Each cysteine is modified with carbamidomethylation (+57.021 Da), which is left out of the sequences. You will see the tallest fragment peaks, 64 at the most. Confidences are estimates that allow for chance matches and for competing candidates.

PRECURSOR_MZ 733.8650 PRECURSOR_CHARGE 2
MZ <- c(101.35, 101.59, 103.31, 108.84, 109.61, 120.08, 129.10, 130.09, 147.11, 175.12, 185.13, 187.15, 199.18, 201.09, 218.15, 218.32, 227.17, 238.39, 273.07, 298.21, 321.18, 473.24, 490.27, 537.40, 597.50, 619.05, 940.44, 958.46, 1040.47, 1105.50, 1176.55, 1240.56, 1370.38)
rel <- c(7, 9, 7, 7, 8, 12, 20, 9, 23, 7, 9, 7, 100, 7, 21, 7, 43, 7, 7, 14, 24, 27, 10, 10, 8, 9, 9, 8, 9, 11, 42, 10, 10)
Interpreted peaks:
| m/z | ion |
|---|---|
| 129.10 | y1-H2O |
| 130.09 | y1-NH3 |
| 147.11 | y1 |
| 185.13 | internal-IA |
| 199.18 | a2 |
| 201.09 | internal-AE |
| 218.15 | y2 |
| 227.17 | b2 |
| 298.21 | b3 |
| 1040.47 | y9 |
| 1176.55 | y11-CH4SO |
| 1240.56 | y11 |
Best candidate: LIAETEM(ox)NM(ox)ALAK, good
PTMs: oxidation on M7 and oxidation on M9
Matched intensity: 60%
Cleavages seen: 5 of 12
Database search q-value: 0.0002
Species: Flavobacterium johnsoniae
Observed mass: 1465.715 Da
Residues whose order the peaks leave open: T5-L11

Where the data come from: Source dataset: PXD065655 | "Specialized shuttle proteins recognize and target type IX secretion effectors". Taxonomy: Flavobacterium johnsoniae. Sample conditions: strain: CJ1827 (streptomycin-resistant derivative of ATCC 17061); material: cell lysate; medium: Casitone Yeast Extract (CYE); extract: anti-GFP co-immunoprecipitation after DSSO cross-linking. Peptides were generated by digestion with trypsin. The mass spectrometer used for acquisition was Q Exactive Plus. Peaks come from MaxQuant's processed lists, in which most multiply charged fragments are given as 1+.